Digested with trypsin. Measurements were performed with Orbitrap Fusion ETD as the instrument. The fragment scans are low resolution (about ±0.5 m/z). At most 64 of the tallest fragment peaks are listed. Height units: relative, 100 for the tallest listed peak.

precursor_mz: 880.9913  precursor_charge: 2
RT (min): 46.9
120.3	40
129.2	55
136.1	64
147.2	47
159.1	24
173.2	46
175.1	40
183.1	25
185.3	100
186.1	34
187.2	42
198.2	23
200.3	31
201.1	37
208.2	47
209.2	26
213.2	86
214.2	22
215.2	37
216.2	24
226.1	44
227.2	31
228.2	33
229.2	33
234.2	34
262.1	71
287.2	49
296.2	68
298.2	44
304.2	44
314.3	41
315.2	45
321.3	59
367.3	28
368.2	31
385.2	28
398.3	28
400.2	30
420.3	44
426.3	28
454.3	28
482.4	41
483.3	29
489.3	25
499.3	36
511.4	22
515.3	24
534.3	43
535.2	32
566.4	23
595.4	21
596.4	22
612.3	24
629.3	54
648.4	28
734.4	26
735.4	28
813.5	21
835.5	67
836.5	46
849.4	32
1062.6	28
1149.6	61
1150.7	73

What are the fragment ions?
y1 147.2, y2 234.2, y3 321.3, y4 420.3, y5 534.3, y7 734.4, y8 835.5, y10 1062.6, y11 1149.6, b2 213.2, b3 314.3, b4 385.2, b5 499.3, b6 612.3, b8 813.5, y1-H2O 129.2, y11-H2O(2+) 566.4, b3-H2O 296.2, b4-H2O 367.3, b6-NH3 595.4, a2 185.3, y8+i 836.5

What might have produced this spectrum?
* VLTANISNITSLNVSSK | confident

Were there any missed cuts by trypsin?
None were missed.

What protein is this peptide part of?
Por secretion system C-terminal sorting domain-containing protein (SAMN02927916_0729, A0ABY0L9C1, Flavobacterium anhuiense), residues 551 to 567.

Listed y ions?
y1, y2, y3, y4, y5, y7, y8, y10 and y11.

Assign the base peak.
The m/z 185.3 peak is a2, meaning the first 2 residues (VL), charge 1+, minus CO.